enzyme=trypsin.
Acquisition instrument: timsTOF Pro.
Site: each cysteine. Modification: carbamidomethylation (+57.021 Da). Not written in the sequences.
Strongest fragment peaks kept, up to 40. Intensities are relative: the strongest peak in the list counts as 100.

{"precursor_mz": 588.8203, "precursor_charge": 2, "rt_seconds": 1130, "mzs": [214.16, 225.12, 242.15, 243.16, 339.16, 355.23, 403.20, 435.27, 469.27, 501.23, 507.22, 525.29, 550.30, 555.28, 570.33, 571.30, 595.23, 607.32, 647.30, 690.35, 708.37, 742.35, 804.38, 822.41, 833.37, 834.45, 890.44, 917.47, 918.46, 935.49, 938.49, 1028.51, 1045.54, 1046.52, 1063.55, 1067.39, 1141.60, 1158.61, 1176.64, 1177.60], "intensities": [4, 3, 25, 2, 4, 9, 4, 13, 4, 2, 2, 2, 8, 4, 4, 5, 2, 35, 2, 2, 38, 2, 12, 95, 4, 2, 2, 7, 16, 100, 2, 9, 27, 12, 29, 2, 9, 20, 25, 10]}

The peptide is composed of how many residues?
10 residues in total.

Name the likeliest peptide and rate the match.
IQINTGDFLR
Estimated confidence: 0.99

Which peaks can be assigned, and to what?
225.12	b2-NH3
242.15	b2
355.23	b3
435.27	y3
469.27	b4
550.30	y4
570.33	b5
607.32	y5
690.35	y6-H2O
708.37	y6
822.41	y7
917.47	y8-H2O
918.46	y8-NH3
935.49	y8
1045.54	y9-H2O
1046.52	y9-NH3
1063.55	y9
1176.64	precursor

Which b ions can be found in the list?
b2, b3, b4 and b5.

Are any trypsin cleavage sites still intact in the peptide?
Zero missed sites.

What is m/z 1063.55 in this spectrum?
m/z 1063.55 is identified as y9, representing the last 9 residues (QINTGDFLR), charge 1+.

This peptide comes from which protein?
MotA/TolQ/ExbB proton channel (Amuc_0287, B2UMS3), residues 36 to 45.